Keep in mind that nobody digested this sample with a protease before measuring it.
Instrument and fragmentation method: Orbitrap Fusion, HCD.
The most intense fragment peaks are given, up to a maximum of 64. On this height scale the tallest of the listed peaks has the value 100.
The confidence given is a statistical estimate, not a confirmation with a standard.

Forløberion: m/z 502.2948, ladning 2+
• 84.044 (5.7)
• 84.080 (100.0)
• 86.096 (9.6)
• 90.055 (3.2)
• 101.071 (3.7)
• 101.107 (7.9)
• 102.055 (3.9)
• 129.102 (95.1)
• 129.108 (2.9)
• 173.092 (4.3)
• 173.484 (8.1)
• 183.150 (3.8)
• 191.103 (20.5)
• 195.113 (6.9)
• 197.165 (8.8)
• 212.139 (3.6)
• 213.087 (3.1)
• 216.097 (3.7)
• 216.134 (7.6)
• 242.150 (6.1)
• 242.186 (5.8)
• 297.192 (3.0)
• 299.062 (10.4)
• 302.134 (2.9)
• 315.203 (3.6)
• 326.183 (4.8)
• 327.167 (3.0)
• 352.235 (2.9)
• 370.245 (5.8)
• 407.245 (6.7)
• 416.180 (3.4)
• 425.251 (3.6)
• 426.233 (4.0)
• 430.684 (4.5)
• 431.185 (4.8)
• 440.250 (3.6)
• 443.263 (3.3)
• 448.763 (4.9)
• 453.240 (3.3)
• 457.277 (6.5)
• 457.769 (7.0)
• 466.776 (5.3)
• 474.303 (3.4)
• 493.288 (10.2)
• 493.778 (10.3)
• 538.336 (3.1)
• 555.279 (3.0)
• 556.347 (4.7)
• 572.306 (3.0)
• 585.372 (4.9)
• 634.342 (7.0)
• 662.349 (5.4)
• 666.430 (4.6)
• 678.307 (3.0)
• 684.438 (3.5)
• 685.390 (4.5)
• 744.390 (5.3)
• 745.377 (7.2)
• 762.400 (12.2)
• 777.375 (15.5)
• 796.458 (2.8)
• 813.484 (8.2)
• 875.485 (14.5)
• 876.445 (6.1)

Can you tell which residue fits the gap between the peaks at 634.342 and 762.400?
Spacing 128.058 -> glutamine (Q), residue mass 128.059.

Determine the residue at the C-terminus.
It is alanine (A).

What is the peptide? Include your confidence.
KLQSKVETA
Certainty: almost certain

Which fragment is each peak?
ion	m/z
immonium E-H2O	84.044
immonium K-NH3	84.080
immonium L/I	86.096
y1	90.055
immonium Q	101.071
a1	101.107
immonium E	102.055
y2-H2O	173.092
y2	191.103
b2	242.186
SKV-H2O internal	297.192
y3-H2O	302.134
SKV internal	315.203
b3-H2O	352.235
b3	370.245
b7(2+)	407.245
b4-NH3	440.250
QSKV internal	443.263
b8-H2O(2+)	448.763
b4	457.277
b8(2+)	457.769
prec-H2O(2+)	493.288
prec-NH3(2+)	493.778
b5	585.372
y6	634.342
b6-H2O	666.430
b6	684.438
y7-H2O	744.390
y7-NH3	745.377
y7	762.400
b7-NH3	796.458
b7	813.484
y8	875.485